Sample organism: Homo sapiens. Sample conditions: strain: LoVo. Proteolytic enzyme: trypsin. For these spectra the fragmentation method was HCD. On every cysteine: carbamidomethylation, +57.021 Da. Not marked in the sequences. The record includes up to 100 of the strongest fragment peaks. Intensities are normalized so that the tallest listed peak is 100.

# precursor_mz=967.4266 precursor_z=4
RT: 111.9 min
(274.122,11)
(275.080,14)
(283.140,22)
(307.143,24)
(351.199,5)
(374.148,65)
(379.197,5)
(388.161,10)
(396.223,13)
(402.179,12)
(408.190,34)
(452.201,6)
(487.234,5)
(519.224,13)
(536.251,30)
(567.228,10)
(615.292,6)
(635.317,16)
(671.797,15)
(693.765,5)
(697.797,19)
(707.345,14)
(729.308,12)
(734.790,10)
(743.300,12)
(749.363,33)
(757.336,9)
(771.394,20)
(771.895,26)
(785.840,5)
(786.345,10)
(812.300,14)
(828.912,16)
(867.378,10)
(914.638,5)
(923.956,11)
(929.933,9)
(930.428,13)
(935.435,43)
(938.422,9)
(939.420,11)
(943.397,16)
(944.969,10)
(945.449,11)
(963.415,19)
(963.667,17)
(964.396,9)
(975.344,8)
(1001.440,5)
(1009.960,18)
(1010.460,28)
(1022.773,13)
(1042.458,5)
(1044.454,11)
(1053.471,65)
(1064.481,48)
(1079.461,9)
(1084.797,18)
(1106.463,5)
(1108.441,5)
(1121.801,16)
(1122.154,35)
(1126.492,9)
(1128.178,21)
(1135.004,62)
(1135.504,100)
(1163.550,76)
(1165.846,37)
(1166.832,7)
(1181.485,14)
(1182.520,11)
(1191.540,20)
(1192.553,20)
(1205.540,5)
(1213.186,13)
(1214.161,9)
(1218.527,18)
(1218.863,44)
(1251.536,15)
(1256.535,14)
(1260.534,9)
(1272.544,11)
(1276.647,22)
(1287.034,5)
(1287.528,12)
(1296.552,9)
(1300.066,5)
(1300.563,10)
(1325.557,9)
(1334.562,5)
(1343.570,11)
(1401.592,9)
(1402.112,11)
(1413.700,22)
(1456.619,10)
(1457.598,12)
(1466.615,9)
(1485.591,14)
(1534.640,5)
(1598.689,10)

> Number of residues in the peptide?
It has 31 residues.

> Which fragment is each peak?
274.12: int(CI)
275.08: int(NC)
307.14: y_2
374.15: b_3
388.16: int(NCI)
402.18: int(CIQ)
408.19: y_3
452.20: int(QWH)
487.23: b_4
519.22: y_4-NH3
536.25: y_4
567.23: int(WHQD)
615.29: b_5
635.32: y_5
707.35: y_11 2+
734.79: b_12-NH3 2+
743.30: b_12 2+
749.36: y_6
771.39: y_12 2+
771.90: y_12 2+ iso1
828.91: y_13 2+
929.93: y_15 2+
930.43: y_15 2+ iso1
935.44: y_7
938.42: b_7
939.42: b_7 iso1
1001.44: y_16-NH3 2+
1009.96: y_16 2+
1010.46: y_16 2+ iso1
1022.77: y_25 3+
1044.45: y_17-H2O 2+
1053.47: y_17 2+
1064.48: y_8
1084.80: y_26 3+
1126.49: y_18-NH3 2+
1135.00: y_18 2+
1135.50: y_18 2+ iso1
1163.55: y_9
1182.52: y_19-H2O 2+
1191.54: y_19 2+
1218.53: y_29 3+
1218.86: y_29 3+ iso1
1251.54: b_10-NH3
1256.54: y_30 3+
1276.65: y_10
1287.03: b_21-H2O 2+
1287.53: b_21-NH3 2+
1300.07: y_21 2+
1300.56: y_21 2+ iso1
1325.56: b_11
1334.56: y_22-H2O 2+
1343.57: y_22 2+
1402.11: b_23 2+
1413.70: y_11
1456.62: y_24-NH3 2+
1457.60: b_24-H2O 2+
1466.62: b_24 2+
1485.59: b_12
1598.69: b_13

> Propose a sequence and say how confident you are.
VNCIQWHQDSGCLYSCSDDKHIVEWNVQTCK
ID confidence: high, 99%